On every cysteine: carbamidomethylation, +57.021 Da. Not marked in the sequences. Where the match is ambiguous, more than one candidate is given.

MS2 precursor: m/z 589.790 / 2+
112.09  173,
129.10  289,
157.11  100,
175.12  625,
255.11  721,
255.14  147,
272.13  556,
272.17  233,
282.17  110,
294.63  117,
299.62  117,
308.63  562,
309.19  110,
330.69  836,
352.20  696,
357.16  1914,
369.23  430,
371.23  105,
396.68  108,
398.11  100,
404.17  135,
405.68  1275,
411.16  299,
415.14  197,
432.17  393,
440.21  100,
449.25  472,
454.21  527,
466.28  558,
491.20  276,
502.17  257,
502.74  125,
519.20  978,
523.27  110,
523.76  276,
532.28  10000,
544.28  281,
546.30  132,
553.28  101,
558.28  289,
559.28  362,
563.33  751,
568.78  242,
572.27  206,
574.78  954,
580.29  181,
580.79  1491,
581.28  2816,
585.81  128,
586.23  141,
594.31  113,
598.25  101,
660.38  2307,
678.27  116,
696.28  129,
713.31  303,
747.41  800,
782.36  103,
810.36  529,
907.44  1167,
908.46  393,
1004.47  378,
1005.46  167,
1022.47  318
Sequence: DRCSPPPPPR (firm)
Theoretical neutral mass: 1177.5662 Da
Matched intensity: 86%
Bond coverage: 9 of 9
Order taken from the database: none
Interpreted peaks: 112.09 immonium R-NH3 | 157.11 y1-H2O | 175.12 y1 | 255.11 b2-NH3 | 255.14 y2-NH3 | 272.13 b2 | 272.17 y2 | 282.17 y5^2+ | 299.62 b5-H2O^2+ | 308.63 b5^2+ | 330.69 y6^2+ | 352.20 y3-NH3 | 357.16 b6^2+ | 369.23 y3 | 396.68 b7-H2O^2+ | 404.17 a3 | 405.68 b7^2+ | 415.14 b3-NH3 | 432.17 b3 | 449.25 y4-NH3 | 454.21 b8^2+ | 466.28 y4 | 491.20 a4 | 502.17 b4-NH3 | 519.20 b4 | 523.27 y9-H2O^2+ | 523.76 y9-NH3^2+ | 532.28 y9^2+ | 546.30 y5-NH3 | 563.33 y5 | 580.79 prec-H2O^2+ | 581.28 prec-NH3^2+ | 598.25 b5-H2O | 660.38 y6 | 696.28 b6-NH3 | 713.31 b6 | 747.41 y7 | 810.36 b7 | 907.44 y8 | 1004.47 b9

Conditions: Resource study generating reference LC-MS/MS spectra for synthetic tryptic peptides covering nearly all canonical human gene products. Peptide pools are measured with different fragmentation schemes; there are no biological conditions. Sample conditions: run type: standard. These are HCD spectra. These are synthetic peptides, not a digest.